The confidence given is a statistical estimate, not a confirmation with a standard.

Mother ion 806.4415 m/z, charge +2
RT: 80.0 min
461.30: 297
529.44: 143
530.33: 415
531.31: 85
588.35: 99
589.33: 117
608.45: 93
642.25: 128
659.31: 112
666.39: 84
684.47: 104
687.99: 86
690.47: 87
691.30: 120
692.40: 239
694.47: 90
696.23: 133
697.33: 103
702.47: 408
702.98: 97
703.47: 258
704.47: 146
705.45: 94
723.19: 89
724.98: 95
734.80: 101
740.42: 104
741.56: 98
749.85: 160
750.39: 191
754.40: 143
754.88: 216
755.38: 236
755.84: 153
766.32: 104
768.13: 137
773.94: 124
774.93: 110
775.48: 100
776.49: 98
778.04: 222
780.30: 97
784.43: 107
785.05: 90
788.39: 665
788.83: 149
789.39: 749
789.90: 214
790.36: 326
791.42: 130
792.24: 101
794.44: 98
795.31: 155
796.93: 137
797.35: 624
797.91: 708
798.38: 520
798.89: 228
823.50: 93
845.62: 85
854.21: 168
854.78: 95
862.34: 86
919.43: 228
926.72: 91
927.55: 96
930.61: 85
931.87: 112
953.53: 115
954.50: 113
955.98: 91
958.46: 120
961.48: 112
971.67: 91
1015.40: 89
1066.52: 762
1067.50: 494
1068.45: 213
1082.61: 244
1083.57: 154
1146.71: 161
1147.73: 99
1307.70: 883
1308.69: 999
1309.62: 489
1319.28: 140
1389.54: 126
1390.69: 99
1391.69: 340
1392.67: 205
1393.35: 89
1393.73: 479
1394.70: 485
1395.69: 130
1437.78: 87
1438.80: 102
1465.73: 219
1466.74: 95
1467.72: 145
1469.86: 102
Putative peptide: IK[+304.2054]FEMEQNLR (0.99)
PTMs: an iTRAQ 8-plex tag on K2
Molecular formula: C64[13C]7H118N19[15N]O20S
Calculated monoisotopic mass: 1610.8757 Da
Mass error: -4.5 ppm
Share of listed intensity explained: 22%
Cleavages seen: 5 of 9
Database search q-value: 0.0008
From protein: Keratin, type I cytoskeletal 9 (KRT9, P35527)
Protein positions: 241-250
Measured neutral mass: 1610.868 Da
Residues whose order the peaks leave open: I1-K2, E4-M5, Q7-L9
Annotation: 1307.70 b(8)-NH3; 1066.52 y(8); 797.91 prec-H2O++; 1067.50 y(8) isotope; 530.33 y(4); 1082.61 b(6); 919.43 y(7); 1083.57 b(6) isotope; 529.44 b(2)-NH3; 953.53 b(5); 659.31 y(5); 1437.78 b(9); 531.31 y(4) isotope

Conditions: The sample was obtained from Homo sapiens. Experimental condition: material: brain frontal lobe extract; clinical group: non-dementia postmortem; extract: streptavidin affinity capture eluate with biotinylated somatostatin peptide baits; mixed baits: SST28, SST14, SST14Δ7–10 control. Digestion was done with trypsin. Instrument used: Orbitrap Fusion ETD. Fragmentation used: CID. Low-resolution MS/MS; allow 0.5 m/z on fragment masses.